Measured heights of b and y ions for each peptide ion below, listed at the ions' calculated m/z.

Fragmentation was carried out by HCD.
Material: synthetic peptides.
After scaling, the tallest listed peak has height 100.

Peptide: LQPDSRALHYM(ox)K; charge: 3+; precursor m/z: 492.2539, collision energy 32
{147.113, 7}[y1] {242.150, 30}[b2] {294.148, 14}[y2] {389.699, 4}[y6^2] {457.212, 10}[y3] {511.266, 43}[y8^2] {568.779, 4}[y9^2] {594.270, 5}[y4] {617.306, 100}[y10^2] {681.335, 2}[y11^2]
{707.354, 1}[y5] {778.392, 7}[y6] {1021.525, 1}[y8]

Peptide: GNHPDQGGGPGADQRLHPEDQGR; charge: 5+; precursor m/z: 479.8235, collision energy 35
{175.119, 12}[y1] {309.131, 20}[b3] {351.164, 88}[y6^2] {360.199, 40}[y3] {412.546, 47}[y10^3] {475.226, 26}[y4] {476.236, 6}[y8^2] {493.575, 41}[y13^3] {521.210, 18}[b5] {525.926, 100}[y14^3]
{544.933, 25}[y15^3] {563.940, 16}[y16^3] {582.947, 18}[y17^3] {604.269, 25}[y5] {618.316, 35}[y10^2] {675.829, 24}[y11^2] {701.321, 63}[y6] {711.348, 12}[y12^2] {739.858, 64}[y13^2] {788.385, 9}[y14^2]

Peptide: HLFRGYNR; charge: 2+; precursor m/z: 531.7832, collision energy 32
{175.119, 100}[y1] {251.150, 91}[b2] {398.219, 7}[b3] {406.712, 15}[y6^2] {444.727, 9}[b7^2] {463.254, 18}[y7^2] {509.247, 32}[y4] {554.320, 6}[b4] {665.348, 5}[y5] {812.416, 10}[y6]
{888.448, 39}[b7]

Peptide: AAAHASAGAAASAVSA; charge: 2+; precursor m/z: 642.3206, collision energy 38
{143.081, 49}[b2] {214.119, 23}[b3] {351.178, 39}[b4] {354.675, 26}[b9^2] {390.193, 42}[b10^2] {422.215, 35}[b5] {509.247, 27}[b6] {580.284, 45}[b7] {637.305, 53}[b8] {708.342, 100}[b9]
{779.379, 82}[b10] {937.449, 99}[b12]

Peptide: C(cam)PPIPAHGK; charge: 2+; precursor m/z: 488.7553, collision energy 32
{147.113, 17}[y1] {204.134, 12}[y2] {258.091, 8}[b2] {341.193, 17}[y3] {355.143, 13}[b3] {360.214, 3}[y7^2] {408.740, 49}[y8^2] {468.228, 8}[b4] {509.283, 100}[y5] {622.367, 4}[y6]
{719.420, 76}[y7] {816.473, 7}[y8]

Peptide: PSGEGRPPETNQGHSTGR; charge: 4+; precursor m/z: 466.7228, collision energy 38
{175.119, 15}[y1] {185.092, 16}[b2] {232.140, 10}[y2] {279.143, 29}[y5^2] {292.643, 7}[b6^2] {307.654, 11}[y6^2] {333.188, 19}[y3] {420.220, 100}[y4] {454.217, 5}[b9^2] {498.578, 9}[y14^3]
{557.279, 48}[y5] {560.600, 7}[y16^3] {561.762, 5}[b11^2] {584.279, 24}[b6] {589.610, 24}[y17^3] {592.276, 8}[y11^2] {614.300, 70}[y6] {640.803, 19}[y12^2] {742.359, 22}[y7] {747.364, 16}[y14^2]
{811.885, 7}[y15^2] {840.396, 12}[y16^2] {856.402, 7}[y8] {957.450, 7}[y9]

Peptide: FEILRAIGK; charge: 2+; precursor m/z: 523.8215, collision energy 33
{147.113, 53}[y1] {204.134, 44}[y2] {277.118, 75}[b2] {317.218, 7}[y3] {385.766, 27}[y7^2] {450.287, 13}[y8^2] {544.357, 14}[y5] {657.441, 48}[y6] {730.425, 16}[b6] {770.525, 100}[y7]
{899.567, 27}[y8] {900.530, 33}[b8]

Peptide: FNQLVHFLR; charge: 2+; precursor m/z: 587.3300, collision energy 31
{175.119, 18}[y1] {262.119, 33}[b2] {286.669, 8}[y4^2] {288.203, 12}[y2] {336.203, 3}[y5^2] {390.177, 40}[b3] {392.745, 3}[y6^2] {435.271, 33}[y3] {456.774, 9}[y7^2] {503.261, 14}[b4]
{513.796, 26}[y8^2] {572.330, 100}[y4] {602.330, 3}[b5] {671.399, 96}[y5] {739.389, 5}[b6] {784.483, 67}[y6] {886.457, 4}[b7] {912.541, 46}[y7] {999.541, 2}[b8] {1026.584, 9}[y8]

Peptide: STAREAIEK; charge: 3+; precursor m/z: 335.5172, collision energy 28
{147.113, 100}[y1] {189.087, 18}[b2] {276.155, 19}[y2] {373.214, 9}[y6^2] {408.732, 87}[y7^2] {459.256, 48}[y8^2] {589.319, 7}[y5]

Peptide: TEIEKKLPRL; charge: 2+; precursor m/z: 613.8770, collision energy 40
{132.102, 8}[y1] {231.098, 100}[b2] {377.769, 10}[y6^2] {385.256, 40}[y3] {498.340, 35}[y4] {626.435, 62}[y5] {754.530, 69}[y6] {883.572, 66}[y7] {996.656, 24}[y8]

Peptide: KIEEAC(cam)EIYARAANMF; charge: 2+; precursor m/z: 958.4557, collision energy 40
{166.086, 26}[y1] {242.186, 45}[b2] {297.127, 17}[y2] {371.229, 29}[b3] {500.271, 13}[b4] {571.309, 12}[b5] {709.345, 39}[y6] {780.382, 60}[y7] {860.382, 15}[b7] {943.445, 100}[y8]
{973.466, 11}[b8] {1056.530, 93}[y9] {1185.572, 56}[y10] {1345.603, 65}[y11] {1416.640, 45}[y12]

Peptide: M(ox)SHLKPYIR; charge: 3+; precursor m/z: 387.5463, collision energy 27
{175.119, 10}[y1] {274.663, 61}[y4^2] {288.203, 17}[y2] {307.160, 2}[b5^2] {338.711, 5}[y5^2] {355.686, 2}[b6^2] {372.134, 9}[b3] {395.253, 4}[y6^2] {451.266, 36}[y3] {463.782, 25}[y7^2]
{485.218, 6}[b4] {507.298, 21}[y8^2] {548.319, 100}[y4] {613.313, 3}[b5] {676.414, 13}[y5] {789.498, 11}[y6]

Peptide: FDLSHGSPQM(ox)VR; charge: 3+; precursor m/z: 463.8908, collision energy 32
{175.119, 24}[y1] {263.103, 40}[b2] {274.187, 14}[y2] {275.144, 1}[y4^2] {300.642, 5}[b5^2] {323.671, 36}[y5^2] {329.153, 4}[b6^2] {367.187, 1}[y6^2] {372.669, 3}[b7^2] {376.187, 1}[b3]
{421.223, 22}[y3] {464.227, 100}[y8^2] {507.743, 42}[y9^2] {549.281, 15}[y4] {564.285, 29}[y10^2] {600.278, 2}[b5] {621.798, 62}[y11^2] {646.334, 50}[y5] {657.299, 3}[b6] {733.366, 17}[y6]
{744.331, 9}[b7] {790.388, 63}[y7] {927.447, 5}[y8] {969.442, 2}[b9] {1014.479, 3}[y9]

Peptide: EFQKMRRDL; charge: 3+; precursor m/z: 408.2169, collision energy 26
{132.102, 2}[y1] {277.118, 1}[b2] {280.169, 4}[y4^2] {345.689, 29}[y5^2] {403.230, 2}[y3] {409.737, 75}[y6^2] {473.766, 100}[y7^2] {488.761, 5}[b7^2] {546.274, 53}[b8^2] {547.300, 48}[y8^2]